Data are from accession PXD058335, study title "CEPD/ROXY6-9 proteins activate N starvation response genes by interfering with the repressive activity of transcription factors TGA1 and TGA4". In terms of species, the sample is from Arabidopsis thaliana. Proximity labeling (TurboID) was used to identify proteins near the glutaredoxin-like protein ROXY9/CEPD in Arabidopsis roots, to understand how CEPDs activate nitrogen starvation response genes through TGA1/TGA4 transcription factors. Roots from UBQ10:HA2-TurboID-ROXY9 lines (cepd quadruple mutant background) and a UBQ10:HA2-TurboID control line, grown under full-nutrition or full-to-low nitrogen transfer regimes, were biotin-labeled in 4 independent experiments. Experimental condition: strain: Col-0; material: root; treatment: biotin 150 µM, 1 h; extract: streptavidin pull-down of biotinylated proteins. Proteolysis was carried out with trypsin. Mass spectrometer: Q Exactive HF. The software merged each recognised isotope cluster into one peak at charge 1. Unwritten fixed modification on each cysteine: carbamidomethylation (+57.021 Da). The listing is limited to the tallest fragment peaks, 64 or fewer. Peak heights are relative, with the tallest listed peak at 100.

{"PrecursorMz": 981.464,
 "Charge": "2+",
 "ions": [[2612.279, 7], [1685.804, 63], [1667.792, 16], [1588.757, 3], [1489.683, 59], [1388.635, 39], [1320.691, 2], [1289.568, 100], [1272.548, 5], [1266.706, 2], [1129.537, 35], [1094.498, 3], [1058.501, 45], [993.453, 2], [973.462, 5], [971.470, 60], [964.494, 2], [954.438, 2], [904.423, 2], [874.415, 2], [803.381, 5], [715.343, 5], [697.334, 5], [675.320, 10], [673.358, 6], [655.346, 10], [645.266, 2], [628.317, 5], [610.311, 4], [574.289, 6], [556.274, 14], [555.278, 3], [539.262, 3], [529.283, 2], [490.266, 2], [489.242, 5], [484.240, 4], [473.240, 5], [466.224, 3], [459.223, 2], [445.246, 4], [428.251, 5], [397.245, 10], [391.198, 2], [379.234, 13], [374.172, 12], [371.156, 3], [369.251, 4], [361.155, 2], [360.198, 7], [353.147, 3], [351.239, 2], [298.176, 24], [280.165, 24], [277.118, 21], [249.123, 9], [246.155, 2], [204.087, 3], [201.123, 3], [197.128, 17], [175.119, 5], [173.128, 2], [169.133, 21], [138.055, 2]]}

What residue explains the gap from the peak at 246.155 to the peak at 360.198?
The spacing comes out at 114.043. That corresponds to asparagine (N), residue mass 114.043.

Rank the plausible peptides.
FEPVTVCASPAQWENAR, probability 0.99

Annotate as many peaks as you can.
mz,ion
175.12,y1
246.16,y2
360.20,y3
489.24,y4
675.32,y5
803.38,y6
874.42,y7
971.47,y8
1058.50,y9
1129.54,y10
1289.57,y11
1388.64,y12
1489.68,y13
1588.76,y14
1685.80,y15
277.12,b2
374.17,b3
473.24,b4
574.29,b5
673.36,b6
904.42,b8
954.44,y8-NH3
1272.55,y11-NH3
1667.79,y15-H2O
556.27,b5-H2O
655.35,b6-H2O
249.12,a2
445.25,a4
169.13,int PV-CO
173.13,int VT-CO
197.13,int PV
201.12,int VT
280.17,int PVT-H2O
298.18,int PVT
361.16,int TVC
397.25,int PVTV

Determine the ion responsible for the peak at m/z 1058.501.
You are looking at y9 at m/z 1058.501, which corresponds to the last 9 residues (SPAQWENAR), charge 1+.

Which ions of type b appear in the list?
b2, b3, b4, b5, b6 and b8.

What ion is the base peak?
Peak m/z 1289.568 -> y11: the last 11 residues (CASPAQWENAR), charge 1+.